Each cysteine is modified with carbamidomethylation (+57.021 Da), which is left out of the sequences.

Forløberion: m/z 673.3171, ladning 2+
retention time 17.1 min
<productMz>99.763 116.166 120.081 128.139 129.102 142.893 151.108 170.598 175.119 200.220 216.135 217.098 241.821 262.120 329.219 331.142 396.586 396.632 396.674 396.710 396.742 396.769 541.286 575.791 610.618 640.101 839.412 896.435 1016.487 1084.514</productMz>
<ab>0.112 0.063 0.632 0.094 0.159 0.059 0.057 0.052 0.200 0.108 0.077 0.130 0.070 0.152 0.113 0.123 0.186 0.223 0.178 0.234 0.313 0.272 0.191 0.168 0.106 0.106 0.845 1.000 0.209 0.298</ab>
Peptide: FNSTGPNSGTAHR (90%)
PTMs: none
Chemical formula: C55H84N20O20
Monoisotopic mass: 1344.6171 Da
Mass error: +1.9 ppm
Bonds covered: 5 of 12
From protein: Putative 4.1 G protein (A0A3Q0KRX1)
Location: 60-72
Taxon: Schistosoma mansoni
Neutral mass: 1344.620 Da
Marked peaks:
896.44	y9
839.41	y8
120.08	imm F
1084.51	y11
175.12	y1
541.29	y5
262.12	b2
331.14	b3-H2O

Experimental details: Species of origin: Schistosoma mansoni. Sample conditions: material: esophageal fragment; time: adult, 45 days after mouse infection. Peptides were produced with trypsin as the protease.